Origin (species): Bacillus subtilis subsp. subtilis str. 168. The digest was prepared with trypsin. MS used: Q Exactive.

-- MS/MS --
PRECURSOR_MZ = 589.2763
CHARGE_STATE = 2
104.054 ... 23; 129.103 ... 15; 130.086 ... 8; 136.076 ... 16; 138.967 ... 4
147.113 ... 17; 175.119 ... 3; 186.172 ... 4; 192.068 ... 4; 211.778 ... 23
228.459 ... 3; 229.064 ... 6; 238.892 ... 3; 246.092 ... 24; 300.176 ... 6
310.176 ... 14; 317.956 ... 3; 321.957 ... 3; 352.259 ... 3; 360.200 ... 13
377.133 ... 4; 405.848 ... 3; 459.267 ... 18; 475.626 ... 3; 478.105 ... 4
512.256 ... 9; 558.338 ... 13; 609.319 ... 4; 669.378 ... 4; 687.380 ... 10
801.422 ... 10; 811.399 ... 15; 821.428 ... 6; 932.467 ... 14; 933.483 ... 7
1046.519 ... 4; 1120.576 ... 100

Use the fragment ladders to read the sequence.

The precursor is at m/z 589.2763, its charge is 2+, and its neutral mass is 1176.538 Da.

y-ion series, C-terminus onward, starting at 19.018 (water plus a proton):
y1 175.119: +156.101 = R
y3 360.200: +185.081 = a gap that could be A + N, or G + Q
y4 459.267: +99.067 = V
y5 558.338: +99.071 = V
y6 687.380: +129.042 = E
y7 801.422: +114.042 = N
y8 932.467: +131.045 = M
y9 1046.519: +114.052 = N
Subtract the last y ion from the whole peptide (MH+): 131.03 = M

Reading from the N-terminal end, the b series starts at a proton (1.007):
b2 246.092: +245.085 = a gap that could be M + N
b3 377.133: +131.041 = M

Combined: MNMNEVV<gap 185.081>R. These steps give only the mass of each gap.

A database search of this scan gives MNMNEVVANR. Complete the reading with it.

- AN: calculated 185.080, observed 185.081
The peptide's calculated mass is 1176.538 Da.

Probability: 0.99
Marked peaks: 104.05: imm M | 175.12: y1 | 229.06: b2-NH3 | 246.09: b2 | 360.20: y3 | 377.13: b3 | 459.27: y4 | 558.34: y5 | 669.38: y6-H2O | 687.38: y6 | 801.42: y7 | 932.47: y8 | 1046.52: y9